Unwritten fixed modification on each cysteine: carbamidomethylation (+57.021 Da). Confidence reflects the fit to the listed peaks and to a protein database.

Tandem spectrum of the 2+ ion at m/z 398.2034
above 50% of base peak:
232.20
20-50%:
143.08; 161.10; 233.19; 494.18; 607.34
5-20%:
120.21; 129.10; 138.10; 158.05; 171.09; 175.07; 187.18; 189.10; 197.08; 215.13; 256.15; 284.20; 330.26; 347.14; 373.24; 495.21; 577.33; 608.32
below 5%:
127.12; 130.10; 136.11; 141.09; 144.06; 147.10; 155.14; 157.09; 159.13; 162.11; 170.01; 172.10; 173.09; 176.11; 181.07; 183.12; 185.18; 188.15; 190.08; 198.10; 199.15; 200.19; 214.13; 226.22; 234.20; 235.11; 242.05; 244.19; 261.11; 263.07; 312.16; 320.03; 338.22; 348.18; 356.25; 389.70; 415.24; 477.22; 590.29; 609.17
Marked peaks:
y1	175.07
y2	232.20
y3	347.14
y4	494.18
y5	607.34
b2	189.10
y1-H2O	157.09
y1-NH3	158.05
y2-H2O	214.13
y2-NH3	215.13
y4-NH3	477.22
y5-NH3	590.29
b2-H2O	171.09
b3-H2O	284.20
a2	161.10
y4 isotope	495.21
y5 isotope	608.32
Peptide: STLFDGR (0.99)
Mods: none | Formula: C34H54N10O12 | Calculated mass: 794.3923 Da | Backbone bonds with an ion: 5 of 6 | Organism: Mycolicibacterium smegmatis | Observed mass: 794.392 Da

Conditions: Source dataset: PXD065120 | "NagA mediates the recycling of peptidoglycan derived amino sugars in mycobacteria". The sample was sourced from Mycolicibacterium smegmatis. Recorded for this sample: material: whole cells; medium: Middlebrook 7H9; time: mid-exponential phase (OD600 0.8); genotype: nagA deletion mutant. For digestion, trypsin was used. The measurements were made on Orbitrap Fusion. Fragment tolerance: 0.5 m/z.